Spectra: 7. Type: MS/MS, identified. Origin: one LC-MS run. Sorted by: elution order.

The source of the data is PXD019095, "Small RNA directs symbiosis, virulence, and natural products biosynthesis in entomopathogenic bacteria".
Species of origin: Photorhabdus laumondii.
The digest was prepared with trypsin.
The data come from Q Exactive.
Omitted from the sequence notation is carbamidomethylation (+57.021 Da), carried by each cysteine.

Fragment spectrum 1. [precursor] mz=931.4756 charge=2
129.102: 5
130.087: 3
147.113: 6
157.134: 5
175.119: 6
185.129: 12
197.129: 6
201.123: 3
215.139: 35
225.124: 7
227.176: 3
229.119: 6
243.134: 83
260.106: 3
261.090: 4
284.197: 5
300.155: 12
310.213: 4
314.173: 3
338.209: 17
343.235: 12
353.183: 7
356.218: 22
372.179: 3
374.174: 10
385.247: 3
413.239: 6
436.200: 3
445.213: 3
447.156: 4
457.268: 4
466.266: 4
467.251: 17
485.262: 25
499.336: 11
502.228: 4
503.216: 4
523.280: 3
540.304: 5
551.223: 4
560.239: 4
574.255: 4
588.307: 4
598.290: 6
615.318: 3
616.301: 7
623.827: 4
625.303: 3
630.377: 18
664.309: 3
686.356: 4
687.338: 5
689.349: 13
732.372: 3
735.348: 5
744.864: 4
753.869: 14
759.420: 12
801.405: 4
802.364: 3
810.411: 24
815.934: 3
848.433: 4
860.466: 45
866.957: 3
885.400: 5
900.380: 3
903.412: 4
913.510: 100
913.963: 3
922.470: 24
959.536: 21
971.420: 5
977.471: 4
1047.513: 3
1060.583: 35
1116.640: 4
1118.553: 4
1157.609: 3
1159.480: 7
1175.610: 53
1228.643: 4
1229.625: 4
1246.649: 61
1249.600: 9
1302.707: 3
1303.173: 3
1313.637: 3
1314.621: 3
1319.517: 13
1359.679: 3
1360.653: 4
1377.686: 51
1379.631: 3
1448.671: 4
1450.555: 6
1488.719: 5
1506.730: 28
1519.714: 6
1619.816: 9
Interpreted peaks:
m/z 129.10: y1-H2O
m/z 130.09: y1-NH3
m/z 147.11: y1
m/z 197.13: PV internal
m/z 201.12: TV internal
m/z 215.14: a2
m/z 225.12: b2-H2O
m/z 227.18: LL internal
m/z 243.13: b2
m/z 261.09: EM internal
m/z 338.21: b3-H2O
m/z 343.24: y3
m/z 356.22: b3
m/z 374.17: LEM internal
m/z 445.21: LEMA internal
m/z 447.16: EMAD internal
m/z 457.27: a4
m/z 467.25: b4-H2O
m/z 485.26: b4
m/z 499.34: y4
m/z 588.31: y10++
m/z 598.29: b5-H2O
m/z 615.32: y11-NH3++
m/z 616.30: b5
m/z 623.83: y11++
m/z 630.38: y5
m/z 687.34: b6
m/z 689.35: y12++
m/z 744.86: y13-H2O++
m/z 753.87: y13++
m/z 759.42: y6
m/z 801.41: y14-H2O++
m/z 802.36: b7
m/z 810.41: y14++
m/z 860.47: y7
m/z 866.96: y15++
m/z 885.40: b8-H2O
m/z 903.41: b8
m/z 922.47: precursor-H2O++
m/z 959.54: y8
m/z 1060.58: y9
m/z 1157.61: y10-H2O
m/z 1175.61: y10
m/z 1228.64: y11-H2O
m/z 1229.63: y11-NH3
m/z 1246.65: y11
m/z 1359.68: y12-H2O
m/z 1360.65: y12-NH3
m/z 1377.69: y12
m/z 1488.72: y13-H2O
m/z 1506.73: y13
m/z 1519.71: b13
m/z 1619.82: y14
Top candidate: ELLEMADTVTEMRPVK
Chance of being right: 99%
Close rivals: none

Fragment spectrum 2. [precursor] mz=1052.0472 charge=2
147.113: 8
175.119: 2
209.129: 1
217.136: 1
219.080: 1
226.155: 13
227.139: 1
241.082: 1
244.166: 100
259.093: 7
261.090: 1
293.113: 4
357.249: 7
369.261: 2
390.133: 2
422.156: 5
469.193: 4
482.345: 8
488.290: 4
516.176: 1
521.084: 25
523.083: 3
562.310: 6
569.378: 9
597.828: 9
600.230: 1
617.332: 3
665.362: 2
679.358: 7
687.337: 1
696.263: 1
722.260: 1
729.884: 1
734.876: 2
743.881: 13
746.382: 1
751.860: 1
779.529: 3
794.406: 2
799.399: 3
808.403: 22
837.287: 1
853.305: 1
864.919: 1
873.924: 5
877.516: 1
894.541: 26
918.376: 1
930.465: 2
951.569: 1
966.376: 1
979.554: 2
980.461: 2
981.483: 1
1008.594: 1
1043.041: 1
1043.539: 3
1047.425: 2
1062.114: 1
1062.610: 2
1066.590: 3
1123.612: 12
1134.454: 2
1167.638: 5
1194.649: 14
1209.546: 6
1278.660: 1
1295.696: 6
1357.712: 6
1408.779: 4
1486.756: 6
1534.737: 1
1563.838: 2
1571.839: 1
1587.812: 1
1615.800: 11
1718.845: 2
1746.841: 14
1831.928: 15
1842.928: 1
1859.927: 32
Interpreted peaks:
m/z 147.11: y1
m/z 226.16: y2-H2O
m/z 227.14: y2-NH3
m/z 241.08: EE-H2O internal
m/z 244.17: y2
m/z 259.09: EE internal
m/z 261.09: EM internal
m/z 293.11: YE internal
m/z 357.25: y3
m/z 369.26: b3
m/z 390.13: EEM internal
m/z 422.16: YEE internal
m/z 482.35: b4
m/z 488.29: y4
m/z 562.31: b11++
m/z 569.38: b5
m/z 597.83: b12++
m/z 617.33: y5
m/z 679.36: b13++
m/z 734.88: b14-H2O++
m/z 743.88: b14++
m/z 746.38: y6
m/z 799.40: b15-H2O++
m/z 808.40: b15++
m/z 864.92: b16-H2O++
m/z 873.92: b16++
m/z 877.52: b8-NH3
m/z 894.54: b8
m/z 930.47: b17++
m/z 951.57: b9
m/z 1008.59: b10
m/z 1043.04: precursor-H2O++
m/z 1043.54: precursor-NH3++
m/z 1123.61: b11
m/z 1194.65: b12
m/z 1209.55: y11
m/z 1357.71: b13
m/z 1486.76: b14
m/z 1587.81: a15
m/z 1615.80: b15
m/z 1718.85: a16
m/z 1746.84: b16
m/z 1831.93: a17
m/z 1859.93: b17
Top candidate: RLVISPLDGGDAYEEMIPK
Chance of being right: 99%
Close rivals: none

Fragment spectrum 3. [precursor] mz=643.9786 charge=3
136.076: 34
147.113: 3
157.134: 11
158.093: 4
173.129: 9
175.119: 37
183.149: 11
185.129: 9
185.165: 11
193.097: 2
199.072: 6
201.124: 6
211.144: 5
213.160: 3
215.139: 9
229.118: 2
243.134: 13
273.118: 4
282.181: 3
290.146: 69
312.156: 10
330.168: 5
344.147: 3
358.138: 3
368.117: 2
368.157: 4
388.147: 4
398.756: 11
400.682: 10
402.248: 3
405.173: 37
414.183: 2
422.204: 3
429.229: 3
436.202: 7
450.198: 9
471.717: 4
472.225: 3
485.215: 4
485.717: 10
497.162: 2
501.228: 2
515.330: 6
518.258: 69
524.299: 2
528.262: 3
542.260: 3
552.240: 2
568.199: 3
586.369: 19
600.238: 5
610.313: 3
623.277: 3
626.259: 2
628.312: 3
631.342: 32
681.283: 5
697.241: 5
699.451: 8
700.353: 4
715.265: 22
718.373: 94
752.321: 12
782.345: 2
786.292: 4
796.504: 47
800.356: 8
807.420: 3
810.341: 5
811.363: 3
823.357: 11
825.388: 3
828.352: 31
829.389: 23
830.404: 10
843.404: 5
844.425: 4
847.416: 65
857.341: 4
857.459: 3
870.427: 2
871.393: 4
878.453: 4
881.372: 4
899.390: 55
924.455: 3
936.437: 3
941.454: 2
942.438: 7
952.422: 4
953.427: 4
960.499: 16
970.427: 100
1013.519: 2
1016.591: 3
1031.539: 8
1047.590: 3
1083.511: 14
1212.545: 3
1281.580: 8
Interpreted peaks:
m/z 157.13: IA-CO internal
m/z 158.09: y1-NH3
m/z 173.13: SL-CO internal
m/z 175.12: y1
m/z 185.13: IA internal
m/z 201.12: SL internal
m/z 215.14: LE-CO internal
m/z 229.12: DI internal
m/z 243.13: LE internal
m/z 273.12: y2-NH3
m/z 290.15: y2
m/z 312.16: LES-H2O internal
m/z 330.17: LES internal
m/z 344.15: DDI internal
m/z 358.14: b6++
m/z 368.12: HDD internal
m/z 388.15: y3-NH3
m/z 405.17: y3
m/z 429.23: SLID internal
m/z 450.20: b8++
m/z 485.22: b4
m/z 485.72: b9++
m/z 497.16: EHDD internal
m/z 501.23: y4-NH3
m/z 518.26: y4
m/z 528.26: y14+++
m/z 542.26: b10++
m/z 600.24: b5
m/z 631.34: y5
m/z 715.27: b6
m/z 718.37: y6
m/z 800.36: a7
m/z 810.34: b7-H2O
m/z 828.35: b7
m/z 847.42: y7
m/z 871.39: a8
m/z 881.37: b8-H2O
m/z 899.39: b8
m/z 942.44: a9
m/z 952.42: b9-H2O
m/z 953.43: b9-H2O isotope
m/z 960.50: y8
m/z 970.43: b9
m/z 1013.52: y9-H2O
m/z 1031.54: y9
m/z 1083.51: b10
m/z 1212.55: b11
m/z 1281.58: b12-H2O
Top candidate: FAEHDDIAALESLIDDR
Chance of being right: 99%
Close rivals: none

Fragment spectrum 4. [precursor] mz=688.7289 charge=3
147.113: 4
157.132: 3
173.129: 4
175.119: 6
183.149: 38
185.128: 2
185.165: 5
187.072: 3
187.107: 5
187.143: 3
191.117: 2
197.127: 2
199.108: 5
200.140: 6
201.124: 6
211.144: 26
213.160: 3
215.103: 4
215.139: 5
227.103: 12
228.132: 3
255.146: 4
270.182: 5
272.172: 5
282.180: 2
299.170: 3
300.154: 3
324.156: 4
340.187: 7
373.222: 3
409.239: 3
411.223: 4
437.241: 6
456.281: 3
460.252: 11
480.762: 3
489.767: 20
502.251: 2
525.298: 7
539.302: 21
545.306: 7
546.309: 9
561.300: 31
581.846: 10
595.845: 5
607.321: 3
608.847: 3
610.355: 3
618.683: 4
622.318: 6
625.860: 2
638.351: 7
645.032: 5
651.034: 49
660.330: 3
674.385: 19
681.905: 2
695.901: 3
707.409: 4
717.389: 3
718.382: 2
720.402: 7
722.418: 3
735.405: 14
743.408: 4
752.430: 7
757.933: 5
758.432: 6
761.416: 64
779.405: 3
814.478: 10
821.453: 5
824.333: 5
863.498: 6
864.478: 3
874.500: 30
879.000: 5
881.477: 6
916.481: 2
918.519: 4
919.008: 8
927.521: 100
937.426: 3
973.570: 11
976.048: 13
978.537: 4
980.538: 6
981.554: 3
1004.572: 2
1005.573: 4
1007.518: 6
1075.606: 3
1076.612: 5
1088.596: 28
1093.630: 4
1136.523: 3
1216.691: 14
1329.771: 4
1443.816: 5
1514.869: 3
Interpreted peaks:
m/z 157.13: IA-CO internal
m/z 173.13: IS-CO internal
m/z 175.12: y1
m/z 183.15: a2
m/z 185.13: IA internal
m/z 185.17: VI-CO internal
m/z 187.11: DV-CO internal
m/z 187.14: LT-CO internal
m/z 197.13: LT-H2O internal
m/z 199.11: TP internal
m/z 200.14: NL-CO internal
m/z 201.12: IS internal
m/z 211.14: b2
m/z 213.16: VI internal
m/z 215.10: DV internal
m/z 215.14: LT internal
m/z 227.10: PE internal
m/z 228.13: NL internal
m/z 255.15: y2-NH3
m/z 272.17: y2
m/z 299.17: IAN internal
m/z 324.16: PPE internal
m/z 340.19: PEI internal
m/z 373.22: y3
m/z 409.24: a4
m/z 411.22: PEIA internal
m/z 437.24: b4
m/z 456.28: LKDV internal
m/z 460.25: y4
m/z 546.31: b10++
m/z 561.30: y5
m/z 595.85: b11++
m/z 608.85: y11++
m/z 618.68: y17+++
m/z 622.32: PPEIAN internal
m/z 638.35: PEIANL internal
m/z 651.03: y18+++
m/z 674.39: y6
m/z 695.90: b13++
m/z 707.41: a7
m/z 717.39: b7-H2O
m/z 718.38: b7-NH3
m/z 722.42: y13++
m/z 735.41: b7
m/z 743.41: y7-H2O
m/z 757.93: y14++
m/z 758.43: y14++ isotope
m/z 761.42: y7
m/z 814.48: y15++
m/z 874.50: y8
m/z 879.00: y16++
m/z 918.52: y17-H2O++
m/z 919.01: y17-NH3++
m/z 927.52: y17++
m/z 973.57: y9
m/z 976.05: y18++
m/z 1088.60: y10
m/z 1216.69: y11
m/z 1329.77: y12
m/z 1443.82: y13
m/z 1514.87: y14
Top candidate: IPPEIANLKDVISLTSTPR
Chance of being right: 99%
Close rivals: none

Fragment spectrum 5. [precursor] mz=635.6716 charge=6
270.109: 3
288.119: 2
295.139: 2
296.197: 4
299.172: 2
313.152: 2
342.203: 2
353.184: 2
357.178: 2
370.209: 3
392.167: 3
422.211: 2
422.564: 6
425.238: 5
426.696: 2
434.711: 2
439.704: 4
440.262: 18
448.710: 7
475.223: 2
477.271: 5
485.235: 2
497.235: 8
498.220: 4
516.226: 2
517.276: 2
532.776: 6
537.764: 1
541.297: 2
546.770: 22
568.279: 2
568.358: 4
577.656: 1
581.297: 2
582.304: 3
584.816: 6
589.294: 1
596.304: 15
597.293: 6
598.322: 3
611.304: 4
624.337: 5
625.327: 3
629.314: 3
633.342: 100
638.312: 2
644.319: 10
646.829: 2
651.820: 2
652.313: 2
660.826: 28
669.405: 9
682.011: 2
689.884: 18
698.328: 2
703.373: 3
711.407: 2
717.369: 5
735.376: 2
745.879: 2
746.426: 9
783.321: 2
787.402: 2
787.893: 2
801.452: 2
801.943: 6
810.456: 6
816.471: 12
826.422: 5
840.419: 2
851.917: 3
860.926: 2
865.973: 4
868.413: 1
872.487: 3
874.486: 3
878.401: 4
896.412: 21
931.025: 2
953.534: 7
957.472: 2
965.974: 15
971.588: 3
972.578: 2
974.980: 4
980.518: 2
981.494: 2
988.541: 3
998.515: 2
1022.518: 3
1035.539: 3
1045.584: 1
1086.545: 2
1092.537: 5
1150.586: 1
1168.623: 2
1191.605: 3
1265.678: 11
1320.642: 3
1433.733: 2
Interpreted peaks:
m/z 270.11: GTE-H2O internal
m/z 288.12: GTE internal
m/z 295.14: PSQ-H2O internal
m/z 296.20: PVV internal
m/z 313.15: PSQ internal
m/z 342.20: VEI internal
m/z 357.18: DLQ internal
m/z 370.21: LQQ internal
m/z 392.17: b7++
m/z 422.56: y11+++
m/z 425.24: PVVE internal
m/z 439.70: b8-H2O++
m/z 440.26: y4
m/z 448.71: b8++
m/z 477.27: y8++
m/z 485.24: DLQQ internal
m/z 497.24: b9++
m/z 537.76: b10-H2O++
m/z 541.30: y9++
m/z 546.77: b10++
m/z 568.36: y5
m/z 584.82: y10++
m/z 596.30: b11++
m/z 624.34: y11-H2O++
m/z 633.34: y11++
m/z 651.82: b12-H2O++
m/z 652.31: b12-NH3++
m/z 660.83: b12++
m/z 669.41: y6
m/z 689.88: y12++
m/z 698.33: PSQHFT internal
m/z 717.37: b13++
m/z 745.88: b14++
m/z 746.43: y13++
m/z 783.32: b7
m/z 787.40: b15-H2O++
m/z 787.89: b15-NH3++
m/z 801.45: y14-H2O++
m/z 801.94: y14-NH3++
m/z 810.46: y14++
m/z 816.47: y7
m/z 851.92: b16-H2O++
m/z 860.93: b16++
m/z 865.97: y15-NH3++
m/z 868.41: a8
m/z 874.49: y15++
m/z 878.40: b8-H2O
m/z 896.41: b8
m/z 931.03: y16++
m/z 953.53: y8
m/z 965.97: b18-H2O++
m/z 974.98: b18++
m/z 988.54: y17++
m/z 998.52: b27+++
m/z 1022.52: b19-H2O++
m/z 1086.55: b20-H2O++
m/z 1092.54: b10
m/z 1168.62: y10
m/z 1191.61: b11
m/z 1265.68: y11
m/z 1320.64: b12
m/z 1433.73: b13
Top candidate: KGDEDHTLPVVEIGTELDLQQLIPSQHFTKPPAR
Chance of being right: 99%
Close rivals: none

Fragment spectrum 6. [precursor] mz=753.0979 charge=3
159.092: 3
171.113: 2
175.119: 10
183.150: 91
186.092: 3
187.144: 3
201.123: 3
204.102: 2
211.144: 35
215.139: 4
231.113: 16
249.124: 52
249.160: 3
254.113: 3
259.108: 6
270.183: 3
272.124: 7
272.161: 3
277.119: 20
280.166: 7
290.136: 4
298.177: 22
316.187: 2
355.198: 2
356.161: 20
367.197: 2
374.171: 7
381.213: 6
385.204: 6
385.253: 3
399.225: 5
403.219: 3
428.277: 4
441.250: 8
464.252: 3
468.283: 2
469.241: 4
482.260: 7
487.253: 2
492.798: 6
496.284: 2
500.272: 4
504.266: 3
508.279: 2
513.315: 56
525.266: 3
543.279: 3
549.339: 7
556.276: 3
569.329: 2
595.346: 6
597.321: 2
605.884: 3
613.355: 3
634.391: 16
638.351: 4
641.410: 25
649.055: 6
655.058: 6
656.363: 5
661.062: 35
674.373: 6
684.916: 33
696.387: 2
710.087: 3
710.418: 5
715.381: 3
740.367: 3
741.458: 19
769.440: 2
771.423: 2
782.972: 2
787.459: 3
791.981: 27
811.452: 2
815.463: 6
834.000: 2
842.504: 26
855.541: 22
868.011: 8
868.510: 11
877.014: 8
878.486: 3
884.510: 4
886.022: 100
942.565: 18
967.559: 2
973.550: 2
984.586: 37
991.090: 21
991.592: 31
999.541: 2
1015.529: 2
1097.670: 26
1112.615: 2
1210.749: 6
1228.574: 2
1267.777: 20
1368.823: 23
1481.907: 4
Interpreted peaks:
m/z 171.11: GL internal
m/z 175.12: y1
m/z 183.15: PI-CO internal
m/z 187.14: TI-CO internal
m/z 201.12: IS internal
m/z 211.14: PI internal
m/z 215.14: TI internal
m/z 249.12: a2
m/z 259.11: b2-H2O
m/z 272.12: STT-H2O internal
m/z 272.16: ITG internal
m/z 277.12: b2
m/z 280.17: PIS-H2O internal
m/z 290.14: STT internal
m/z 298.18: PIS internal
m/z 316.19: TTI internal
m/z 356.16: b3-H2O
m/z 374.17: b3
m/z 399.23: PIST internal
m/z 403.22: ISTT internal
m/z 428.28: y8++
m/z 469.24: b4-H2O
m/z 487.25: b4
m/z 492.80: y9++
m/z 496.28: y5-NH3
m/z 500.27: PISTT internal
m/z 513.32: y5
m/z 549.34: y10++
m/z 556.28: b5-H2O
m/z 605.88: y11++
m/z 613.36: PISTTI internal
m/z 634.39: y12++
m/z 641.41: y6
m/z 661.06: y19+++
m/z 684.92: y13++
m/z 710.09: y20+++
m/z 710.42: y20+++ isotope
m/z 741.46: y14++
m/z 782.97: y15-H2O++
m/z 791.98: y15++
m/z 834.00: y16-NH3++
m/z 842.50: y16++
m/z 855.54: y8
m/z 877.01: y17-H2O++
m/z 886.02: y17++
m/z 942.57: y18++
m/z 967.56: y9-NH3
m/z 984.59: y9
m/z 991.09: y19++
m/z 991.59: y19++ isotope
m/z 1097.67: y10
m/z 1210.75: y11
m/z 1267.78: y12
m/z 1368.82: y13
m/z 1481.91: y14
Top candidate: EFPISTTITGLIETIKPGAIR
Chance of being right: 99%
Close rivals: none

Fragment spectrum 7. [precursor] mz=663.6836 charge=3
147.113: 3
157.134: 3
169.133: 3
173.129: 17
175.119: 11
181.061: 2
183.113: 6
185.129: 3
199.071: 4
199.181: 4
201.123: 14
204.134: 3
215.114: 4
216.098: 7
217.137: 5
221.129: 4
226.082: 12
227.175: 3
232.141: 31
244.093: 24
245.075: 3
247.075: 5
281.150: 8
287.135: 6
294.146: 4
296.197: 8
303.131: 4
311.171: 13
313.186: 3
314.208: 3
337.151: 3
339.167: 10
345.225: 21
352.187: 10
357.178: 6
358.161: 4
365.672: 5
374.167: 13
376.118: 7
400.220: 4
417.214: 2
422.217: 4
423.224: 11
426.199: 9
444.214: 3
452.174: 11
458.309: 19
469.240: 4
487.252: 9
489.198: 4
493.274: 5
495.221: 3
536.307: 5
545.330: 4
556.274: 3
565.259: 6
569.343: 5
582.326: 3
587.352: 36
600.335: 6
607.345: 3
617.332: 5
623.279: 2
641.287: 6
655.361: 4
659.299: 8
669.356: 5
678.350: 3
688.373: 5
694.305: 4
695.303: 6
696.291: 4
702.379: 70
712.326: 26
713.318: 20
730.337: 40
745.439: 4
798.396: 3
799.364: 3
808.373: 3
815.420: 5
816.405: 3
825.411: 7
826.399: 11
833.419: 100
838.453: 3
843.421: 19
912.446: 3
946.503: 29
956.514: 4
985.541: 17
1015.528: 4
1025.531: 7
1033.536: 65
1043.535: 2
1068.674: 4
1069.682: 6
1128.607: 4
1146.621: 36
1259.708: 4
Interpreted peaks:
m/z 157.13: AI-CO internal
m/z 173.13: IS-CO internal
m/z 175.12: y1
m/z 183.11: IS-H2O internal
m/z 185.13: AI internal
m/z 199.18: IL-CO internal
m/z 201.12: IS internal
m/z 215.11: y2-NH3
m/z 216.10: a2
m/z 226.08: b2-H2O
m/z 227.18: IL internal
m/z 232.14: y2
m/z 244.09: b2
m/z 245.08: DE internal
m/z 247.08: MD internal
m/z 287.14: SQA internal
m/z 296.20: ILS-H2O internal
m/z 303.13: SSQ internal
m/z 313.19: QAI internal
m/z 314.21: ILS internal
m/z 339.17: b3-H2O
m/z 345.23: y3
m/z 357.18: b3
m/z 358.16: DEL internal
m/z 374.17: SSQA internal
m/z 376.12: MDE internal
m/z 400.22: SQAI internal
m/z 417.21: y7++
m/z 426.20: b4-H2O
m/z 444.21: b4
m/z 458.31: y4
m/z 489.20: IMDE internal
m/z 569.34: y5-H2O
m/z 587.35: y5
m/z 641.29: b6-H2O
m/z 659.30: b6
m/z 702.38: y6
m/z 712.33: b7-H2O
m/z 713.32: b7-NH3
m/z 730.34: b7
m/z 815.42: a8
m/z 825.41: b8-H2O
m/z 826.40: b8-NH3
m/z 833.42: y7
m/z 843.42: b8
m/z 946.50: y8
m/z 956.51: b9
m/z 1015.53: y9-H2O
m/z 1025.53: b10-H2O
m/z 1033.54: y9
m/z 1043.54: b10
m/z 1128.61: y10-H2O
m/z 1146.62: y10
m/z 1259.71: y11
Top candidate: ENISSQAILSIMDELIGR
Chance of being right: 99%
Close rivals: none